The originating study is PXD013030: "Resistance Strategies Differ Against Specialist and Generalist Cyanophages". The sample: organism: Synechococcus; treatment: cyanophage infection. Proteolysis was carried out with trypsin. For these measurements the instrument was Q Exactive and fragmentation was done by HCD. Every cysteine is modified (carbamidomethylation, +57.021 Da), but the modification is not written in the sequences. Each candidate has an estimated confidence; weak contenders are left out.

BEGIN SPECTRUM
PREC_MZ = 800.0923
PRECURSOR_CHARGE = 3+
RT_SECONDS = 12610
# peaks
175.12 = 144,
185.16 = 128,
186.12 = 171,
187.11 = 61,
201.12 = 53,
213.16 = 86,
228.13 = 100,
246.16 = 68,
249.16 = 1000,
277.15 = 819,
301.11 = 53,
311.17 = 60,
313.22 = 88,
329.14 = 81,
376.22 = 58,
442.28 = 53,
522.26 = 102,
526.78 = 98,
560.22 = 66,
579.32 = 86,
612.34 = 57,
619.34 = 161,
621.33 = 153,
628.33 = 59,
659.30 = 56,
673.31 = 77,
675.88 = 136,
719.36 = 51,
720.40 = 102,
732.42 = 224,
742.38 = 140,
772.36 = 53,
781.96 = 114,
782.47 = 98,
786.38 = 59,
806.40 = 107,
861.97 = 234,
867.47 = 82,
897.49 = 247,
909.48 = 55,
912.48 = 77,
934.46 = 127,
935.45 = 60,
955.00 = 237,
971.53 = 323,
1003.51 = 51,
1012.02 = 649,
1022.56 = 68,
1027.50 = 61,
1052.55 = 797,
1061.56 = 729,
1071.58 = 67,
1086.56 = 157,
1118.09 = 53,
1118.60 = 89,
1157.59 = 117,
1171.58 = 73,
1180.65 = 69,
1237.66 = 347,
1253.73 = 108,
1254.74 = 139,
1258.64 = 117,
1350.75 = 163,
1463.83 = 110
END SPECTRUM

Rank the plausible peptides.
1. YLVNDACVLLGKPNVYGSIFR, 0.99

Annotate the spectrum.
y1 175.12 | LV-CO internal 185.16 | GK internal 186.12 | SI internal 201.12 | LV internal 213.16 | a2 249.16 | b2 277.15 | NDA internal 301.11 | PNV internal 311.17 | VND internal 329.14 | b3 376.22 | y9++ 526.78 | y5 579.32 | y11++ 619.34 | b6-NH3 659.30 | y12++ 675.88 | y13++ 732.42 | y6 742.38 | y14++ 781.96 | y15++ 861.97 | y16++ 897.49 | y17++ 955.00 | y18-NH3++ 1003.51 | y18++ 1012.02 | y9 1052.55 | y19++ 1061.56 | y20++ 1118.09 | y20++ 13C 1118.60 | y10 1180.65 | y11 1237.66 | y12 1350.75 | y13 1463.83

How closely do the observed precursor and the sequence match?
+1.5 ppm, based on a calculated m/z of 800.0911.